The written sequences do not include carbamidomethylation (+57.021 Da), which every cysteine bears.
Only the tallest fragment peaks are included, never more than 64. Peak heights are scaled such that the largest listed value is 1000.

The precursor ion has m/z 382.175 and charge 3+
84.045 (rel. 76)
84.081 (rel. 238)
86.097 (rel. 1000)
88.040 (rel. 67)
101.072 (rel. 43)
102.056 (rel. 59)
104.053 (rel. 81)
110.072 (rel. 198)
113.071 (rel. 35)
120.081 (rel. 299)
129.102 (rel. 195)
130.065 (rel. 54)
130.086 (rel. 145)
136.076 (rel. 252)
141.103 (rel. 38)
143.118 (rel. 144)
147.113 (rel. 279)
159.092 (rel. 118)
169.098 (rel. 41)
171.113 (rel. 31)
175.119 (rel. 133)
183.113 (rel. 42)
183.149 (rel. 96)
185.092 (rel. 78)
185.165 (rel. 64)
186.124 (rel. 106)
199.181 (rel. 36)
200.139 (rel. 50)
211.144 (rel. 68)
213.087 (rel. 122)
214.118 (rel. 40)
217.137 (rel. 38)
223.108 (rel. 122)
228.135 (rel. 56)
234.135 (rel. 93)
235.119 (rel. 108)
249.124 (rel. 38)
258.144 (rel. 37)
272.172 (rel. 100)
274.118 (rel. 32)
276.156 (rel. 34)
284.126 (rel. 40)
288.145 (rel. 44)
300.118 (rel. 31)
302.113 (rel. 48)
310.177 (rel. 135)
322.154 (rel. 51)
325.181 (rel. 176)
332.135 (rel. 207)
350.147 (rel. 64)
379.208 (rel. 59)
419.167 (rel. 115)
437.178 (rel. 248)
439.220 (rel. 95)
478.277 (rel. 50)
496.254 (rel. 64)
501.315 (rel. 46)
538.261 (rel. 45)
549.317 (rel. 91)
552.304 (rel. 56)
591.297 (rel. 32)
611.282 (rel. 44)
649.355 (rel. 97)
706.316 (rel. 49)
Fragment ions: y1 = 147.113; y2 = 310.177; y3 = 496.254; y4 = 611.282; b2 = 235.119; b3 = 350.147; b4 = 437.178; y1-H2O = 129.102; y1-NH3 = 130.086; b3-H2O = 332.135; b4-H2O = 419.167; a3 = 322.154; internal-PDS = 300.118; imm. K-NH3 = 84.081; imm. D = 88.040; imm. H = 110.072; imm. Y = 136.076; imm. W = 159.092
Peptide: HPDSPDWYK - 0.99
Modified residues: none
Molecular formula: C53H69N13O16
Monoisotopic mass: 1143.4985 Da
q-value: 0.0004
Observed mass: 1143.503 Da
Order taken from the database: H1-P2

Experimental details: Peptides were produced with trypsin as the protease. Dissociation method: HCD.